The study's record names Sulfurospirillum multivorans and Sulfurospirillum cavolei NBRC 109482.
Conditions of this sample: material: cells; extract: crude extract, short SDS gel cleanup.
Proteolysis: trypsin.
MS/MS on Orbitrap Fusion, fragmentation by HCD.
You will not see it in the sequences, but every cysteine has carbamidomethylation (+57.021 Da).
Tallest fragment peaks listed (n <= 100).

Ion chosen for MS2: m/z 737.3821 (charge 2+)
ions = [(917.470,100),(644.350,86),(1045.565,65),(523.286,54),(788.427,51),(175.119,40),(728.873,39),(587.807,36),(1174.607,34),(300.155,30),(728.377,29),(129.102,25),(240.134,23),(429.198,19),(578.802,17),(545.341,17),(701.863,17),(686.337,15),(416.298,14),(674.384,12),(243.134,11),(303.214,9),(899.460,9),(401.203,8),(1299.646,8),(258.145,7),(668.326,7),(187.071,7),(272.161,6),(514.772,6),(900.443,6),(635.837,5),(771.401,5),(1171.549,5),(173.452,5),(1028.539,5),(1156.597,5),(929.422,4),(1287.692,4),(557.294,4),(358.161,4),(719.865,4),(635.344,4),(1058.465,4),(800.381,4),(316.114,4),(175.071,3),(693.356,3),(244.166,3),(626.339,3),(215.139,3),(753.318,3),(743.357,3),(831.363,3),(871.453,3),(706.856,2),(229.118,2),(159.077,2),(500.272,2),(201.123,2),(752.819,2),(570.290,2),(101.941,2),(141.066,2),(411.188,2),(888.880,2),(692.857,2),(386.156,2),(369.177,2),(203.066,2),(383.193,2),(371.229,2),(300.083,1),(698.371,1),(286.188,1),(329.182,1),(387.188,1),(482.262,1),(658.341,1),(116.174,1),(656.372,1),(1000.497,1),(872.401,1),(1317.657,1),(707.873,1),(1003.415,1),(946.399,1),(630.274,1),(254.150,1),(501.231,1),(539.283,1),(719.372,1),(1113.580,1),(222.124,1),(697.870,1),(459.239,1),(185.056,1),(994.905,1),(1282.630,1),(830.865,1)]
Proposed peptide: ADIEKENEELKR
Match confidence: 99%
PTMs: none
Molecular formula: C61H104N18O24
Calculated monoisotopic mass: 1472.7471 Da
Precursor error: +1.7 ppm
Explained intensity: 89%
Cleavages seen: 11 of 11
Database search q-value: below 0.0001
Protein match: Elongation factor Ts (tsf, A0AA86DXB7)
Taxon: Sulfurospirillum multivorans
Neutral mass: 1472.750 Da
Order not fixed by the main ion series: none
Ion assignments:
  175.119 y1+
  303.214 y2+
  416.298 y3+
  545.341 y4+
  674.384 y5+
  788.427 y6+
  917.470 y7+
  459.239 y7++
  1045.565 y8+
  523.286 y8++
  1174.607 y9+
  587.807 y9++
  1287.692 y10+
  644.350 y10++
  701.863 y11++
  187.071 b2+
  300.155 b3+
  429.198 b4+
  557.294 b5+
  686.337 b6+
  800.381 b7+
  929.422 b8+
  1058.465 b9+
  1171.549 b10+
  1299.646 b11+
  286.188 y2-NH3+
  656.372 y5-H2O+
  771.401 y6-NH3+
  899.460 y7-H2O+
  900.443 y7-NH3+
  1028.539 y8-NH3+
  514.772 y8-NH3++
  1156.597 y9-H2O+
  578.802 y9-H2O++
  635.344 y10-H2O++
  635.837 y10-NH3++
  692.857 y11-H2O++
  693.356 y11-NH3++
  411.188 b4-H2O+
  539.283 b5-H2O+
  668.326 b6-H2O+
  159.077 a2+
  272.161 a3+
  401.203 a4+
  658.341 a6+
  728.377 precursor-H2O++
  728.873 precursor-NH3++
  201.123 internal-DI-CO
  215.139 internal-IE-CO
  229.118 internal-DI
  240.134 internal-EK-H2O
  243.134 internal-IE
  258.145 internal-EK
  358.161 internal-DIE
  369.177 internal-EKE-H2O
  371.229 internal-IEK
  387.188 internal-EKE
  500.272 internal-IEKE
  501.231 internal-EKEN